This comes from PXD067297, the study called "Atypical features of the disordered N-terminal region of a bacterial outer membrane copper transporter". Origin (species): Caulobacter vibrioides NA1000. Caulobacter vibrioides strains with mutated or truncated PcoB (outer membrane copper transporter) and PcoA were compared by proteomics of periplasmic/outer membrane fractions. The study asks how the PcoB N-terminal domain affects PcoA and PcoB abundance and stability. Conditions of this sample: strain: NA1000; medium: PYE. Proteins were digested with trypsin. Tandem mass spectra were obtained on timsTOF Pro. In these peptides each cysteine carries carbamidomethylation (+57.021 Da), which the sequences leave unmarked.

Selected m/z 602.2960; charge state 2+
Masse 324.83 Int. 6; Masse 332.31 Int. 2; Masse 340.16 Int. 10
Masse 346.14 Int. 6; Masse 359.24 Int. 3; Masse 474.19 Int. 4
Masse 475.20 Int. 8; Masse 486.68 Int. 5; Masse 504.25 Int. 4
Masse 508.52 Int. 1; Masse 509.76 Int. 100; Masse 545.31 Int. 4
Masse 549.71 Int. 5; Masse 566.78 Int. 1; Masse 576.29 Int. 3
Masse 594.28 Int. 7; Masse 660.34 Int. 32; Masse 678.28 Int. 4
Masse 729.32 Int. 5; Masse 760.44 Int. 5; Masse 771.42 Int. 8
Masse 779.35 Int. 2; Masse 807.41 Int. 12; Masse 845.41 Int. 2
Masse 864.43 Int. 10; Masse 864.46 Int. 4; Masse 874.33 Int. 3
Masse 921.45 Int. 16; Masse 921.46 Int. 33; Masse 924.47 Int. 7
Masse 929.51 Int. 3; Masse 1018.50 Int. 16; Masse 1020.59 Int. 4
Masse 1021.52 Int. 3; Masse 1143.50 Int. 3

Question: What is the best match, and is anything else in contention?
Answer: ANPGGFDWALR [99%]

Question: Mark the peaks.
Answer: 359.24 = y3; 545.31 = y4; 660.34 = y5; 807.41 = y6; 864.43 = y7; 921.46 = y8; 1018.50 = y9; 509.76 = y9++; 566.78 = y10++; 340.16 = b4; 474.19 = int(PGGFD)

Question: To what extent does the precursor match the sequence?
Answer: Error in ppm: -4.8 (calculated m/z 602.2989).

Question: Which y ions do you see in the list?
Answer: y3, y4, y5, y6, y7, y8, y9 and y10.

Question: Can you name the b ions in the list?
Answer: b4.

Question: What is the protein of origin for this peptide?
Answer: TonB-dependent receptor (CCNA_00486, A0A0H3C5I6), residues 170 to 180.